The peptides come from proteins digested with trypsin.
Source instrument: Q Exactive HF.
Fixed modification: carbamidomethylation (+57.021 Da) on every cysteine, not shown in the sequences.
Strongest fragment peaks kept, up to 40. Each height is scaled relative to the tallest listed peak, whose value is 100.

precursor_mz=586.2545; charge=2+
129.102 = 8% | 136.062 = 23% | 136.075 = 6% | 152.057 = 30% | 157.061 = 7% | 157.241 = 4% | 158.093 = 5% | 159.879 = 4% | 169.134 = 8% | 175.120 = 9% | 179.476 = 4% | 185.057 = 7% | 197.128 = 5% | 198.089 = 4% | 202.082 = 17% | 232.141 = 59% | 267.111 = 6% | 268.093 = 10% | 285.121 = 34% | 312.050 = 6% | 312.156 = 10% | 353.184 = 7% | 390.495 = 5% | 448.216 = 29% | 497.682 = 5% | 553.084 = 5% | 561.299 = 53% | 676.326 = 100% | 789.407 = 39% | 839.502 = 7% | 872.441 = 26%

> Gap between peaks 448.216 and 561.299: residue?
Observed 113.083, residue mass 113.084, matched to leucine or isoleucine (L/I).

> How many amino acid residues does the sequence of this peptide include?
The peptide has 10 residues.

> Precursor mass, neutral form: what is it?
With 1.00728 as the proton mass, (m/z − 1.00728) × 2 = 1170.494 Da.

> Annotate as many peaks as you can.
| m/z | ion |
|---|---|
| 175.12 | y1 |
| 232.14 | y2 |
| 448.22 | y4 |
| 561.30 | y5 |
| 676.33 | y6 |
| 789.41 | y7 |
| 202.08 | b2 |
| 158.09 | y1-NH3 |
| 872.44 | y8-H3PO4 |
| 185.06 | b2-NH3 |
| 285.12 | b3-H3PO4 |

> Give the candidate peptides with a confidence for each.
  SNT[Phospho]LDITDGR - very high, 98%

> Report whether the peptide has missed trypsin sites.
There are none.

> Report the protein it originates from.
FRY like transcription coactivator (Fryl, F8VQ05), residues 1958 to 1967.